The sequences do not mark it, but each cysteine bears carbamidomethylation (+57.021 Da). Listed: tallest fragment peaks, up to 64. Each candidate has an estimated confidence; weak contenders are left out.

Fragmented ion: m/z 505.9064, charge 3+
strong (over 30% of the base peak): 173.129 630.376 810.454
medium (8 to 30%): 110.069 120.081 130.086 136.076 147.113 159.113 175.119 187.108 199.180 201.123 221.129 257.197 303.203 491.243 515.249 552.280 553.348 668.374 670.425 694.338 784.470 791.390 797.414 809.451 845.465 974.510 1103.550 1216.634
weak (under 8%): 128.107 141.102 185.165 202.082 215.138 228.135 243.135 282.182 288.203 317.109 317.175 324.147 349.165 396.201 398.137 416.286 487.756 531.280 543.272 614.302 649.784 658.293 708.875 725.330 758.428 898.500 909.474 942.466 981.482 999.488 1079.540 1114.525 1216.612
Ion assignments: [(130.086, "y_1-NH3"), (147.113, "y_1"), (173.129, "a_2"), (201.123, "b_2"), (303.203, "y_3"), (317.109, "int(SND)"), (416.286, "y_4"), (491.243, "y_8-H2O(2+)"), (553.348, "y_5"), (649.784, "y_11-NH3(2+)"), (658.293, "y_11(2+)"), (668.374, "y_6"), (797.414, "y_7"), (981.482, "y_8-H2O"), (999.488, "y_8"), (1114.525, "y_9")]
Interpretation: SLSNDW[+15.9949]EDHLGVK
Assignment confidence: probable
Modifications: oxidation on W6
Formula: C65H98N18O24
Calculated mass: 1514.7001 Da
Share of listed intensity explained: 34%
Source protein: Histidine kinase/HSP90-like ATPase domain-containing protein (SMACR_04445, A0A8S8ZWW4)
Position in protein: 294-306
Organism: Sordaria macrospora
Observed mass: 1514.697 Da
Order not shown by the fragments: S1-L2, S3-N4, G11-V12

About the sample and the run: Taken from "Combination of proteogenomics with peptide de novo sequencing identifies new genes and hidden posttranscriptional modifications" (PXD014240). Source organism: Sordaria macrospora. Sample details: strain: R19027 (wild type); genotype: wild type; genome: PRJNA391581; material: mycelium; time: 7 days; medium: BMM liquid medium; method: trypsin digestion, pH 8. Digestion protease: trypsin.